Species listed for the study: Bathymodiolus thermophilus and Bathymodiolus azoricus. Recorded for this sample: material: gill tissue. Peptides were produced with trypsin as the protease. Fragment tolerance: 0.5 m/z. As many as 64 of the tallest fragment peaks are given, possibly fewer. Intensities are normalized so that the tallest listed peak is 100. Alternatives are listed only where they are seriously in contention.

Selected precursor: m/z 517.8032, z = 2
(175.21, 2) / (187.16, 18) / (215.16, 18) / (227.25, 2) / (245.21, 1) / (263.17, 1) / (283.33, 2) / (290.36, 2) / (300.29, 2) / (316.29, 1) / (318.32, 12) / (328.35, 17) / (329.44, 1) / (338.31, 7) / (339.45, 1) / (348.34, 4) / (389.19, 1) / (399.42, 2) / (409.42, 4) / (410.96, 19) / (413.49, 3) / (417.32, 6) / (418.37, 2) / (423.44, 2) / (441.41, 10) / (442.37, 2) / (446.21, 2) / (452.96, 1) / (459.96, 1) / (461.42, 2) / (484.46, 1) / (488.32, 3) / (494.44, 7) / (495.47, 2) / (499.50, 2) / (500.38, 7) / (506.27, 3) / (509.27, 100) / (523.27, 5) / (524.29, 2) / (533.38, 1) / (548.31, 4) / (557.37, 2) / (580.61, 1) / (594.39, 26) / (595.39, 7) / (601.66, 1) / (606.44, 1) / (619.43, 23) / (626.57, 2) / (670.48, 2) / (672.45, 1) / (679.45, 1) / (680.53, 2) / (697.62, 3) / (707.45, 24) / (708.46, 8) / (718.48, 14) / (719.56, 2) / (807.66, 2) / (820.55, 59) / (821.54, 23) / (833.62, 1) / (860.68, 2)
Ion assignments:
175.21  y(1)
187.16  a(2)
215.16  b(2)
300.29  a(3)
328.35  b(3)
338.31  y(2)
409.42  y(3)
410.96  y(7)++
413.49  a(4)
423.44  b(4)-H2O
441.41  b(4)
442.37  b(4) isotope
494.44  b(5)-H2O
495.47  b(5)-H2O isotope
506.27  y(4)-NH3
509.27  parent-H2O++
523.27  y(4)
594.39  y(5)
595.39  y(5) isotope
697.62  b(7)
707.45  y(6)
708.46  y(6) isotope
820.55  y(7)
821.54  y(7) isotope
Proposed sequence: TIILANAYR 99%
PTMs: none
Formula: C47H79N13O13
Mass error: -0.2 ppm
Bonds covered: 7 of 8
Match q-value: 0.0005
Precursor neutral mass: 1033.592 Da